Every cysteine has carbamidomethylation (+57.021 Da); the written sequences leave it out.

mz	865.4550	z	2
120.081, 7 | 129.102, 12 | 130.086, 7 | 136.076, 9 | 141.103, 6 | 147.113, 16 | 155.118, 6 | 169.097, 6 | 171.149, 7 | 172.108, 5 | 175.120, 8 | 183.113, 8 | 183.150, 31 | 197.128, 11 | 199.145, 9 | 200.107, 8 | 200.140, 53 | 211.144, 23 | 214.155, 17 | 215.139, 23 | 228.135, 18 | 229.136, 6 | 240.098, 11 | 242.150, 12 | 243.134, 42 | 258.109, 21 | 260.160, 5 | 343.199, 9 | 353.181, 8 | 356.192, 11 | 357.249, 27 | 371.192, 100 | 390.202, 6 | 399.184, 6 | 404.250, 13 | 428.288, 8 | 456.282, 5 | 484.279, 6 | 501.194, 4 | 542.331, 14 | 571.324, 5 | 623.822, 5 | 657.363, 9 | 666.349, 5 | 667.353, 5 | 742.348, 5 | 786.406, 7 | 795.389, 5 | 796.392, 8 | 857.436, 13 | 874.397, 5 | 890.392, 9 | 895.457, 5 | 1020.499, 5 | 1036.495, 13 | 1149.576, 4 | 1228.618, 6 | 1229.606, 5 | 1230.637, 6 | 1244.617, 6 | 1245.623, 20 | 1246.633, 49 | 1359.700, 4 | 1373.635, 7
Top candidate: IEQLP(ox)IYAEDNAPLK (prob. 0.30)
Neutral mass: 1728.895 Da
Annotated peaks:
120.081, 7 = ? | 129.102, 12 = y1-H2O | 130.086, 7 = y1-NH3 | 136.076, 9 = imm Y | 141.103, 6 = int(AP-CO) | 147.113, 16 = y1 | 155.118, 6 = ? | 169.097, 6 = int(AP) | 171.149, 7 = ? | 172.108, 5 = ? | 175.120, 8 = ? | 183.113, 8 = ? | 183.150, 31 = int(PL-CO) | 197.128, 11 = ? | 199.145, 9 = ? | 200.107, 8 = ? | 200.140, 53 = ? | 211.144, 23 = int(PL) | 214.155, 17 = int(QL-CO) | 215.139, 23 = a2 | 228.135, 18 = ? | 229.136, 6 = ? | 240.098, 11 = int(EQ-H2O) | 242.150, 12 = int(QL) | 243.134, 42 = b2 | 258.109, 21 = int(EQ) | 260.160, 5 = ? | 343.199, 9 = a3 | 353.181, 8 = b3-H2O | 356.192, 11 = ? | 357.249, 27 = y3 | 371.192, 100 = b3 | 390.202, 6 = int(P(ox)IY) | 399.184, 6 = ? | 404.250, 13 = ? | 428.288, 8 = y4 | 456.282, 5 = a4 | 484.279, 6 = b4 | 501.194, 4 = ? | 542.331, 14 = y5 | 571.324, 5 = ? | 623.822, 5 = y11++ | 657.363, 9 = y6 | 666.349, 5 = ? | 667.353, 5 = ? | 742.348, 5 = ? | 786.406, 7 = y7 | 795.389, 5 = ? | 796.392, 8 = ? | 857.436, 13 = y8 | 874.397, 5 = ? | 890.392, 9 = ? | 895.457, 5 = ? | 1020.499, 5 = y9 | 1036.495, 13 = ? | 1149.576, 4 = ? | 1228.618, 6 = y11-H2O | 1229.606, 5 = y11-NH3 | 1230.637, 6 = ? | 1244.617, 6 = ? | 1245.623, 20 = ? | 1246.633, 49 = y11 | 1359.700, 4 = y12 | 1373.635, 7 = ?

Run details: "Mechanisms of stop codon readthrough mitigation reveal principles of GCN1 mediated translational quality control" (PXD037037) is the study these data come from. Organisms in this study: Caenorhabditis elegans and Homo sapiens. Protein cleavage by trypsin. The spectra come from Q Exactive HF, and fragmentation was by HCD.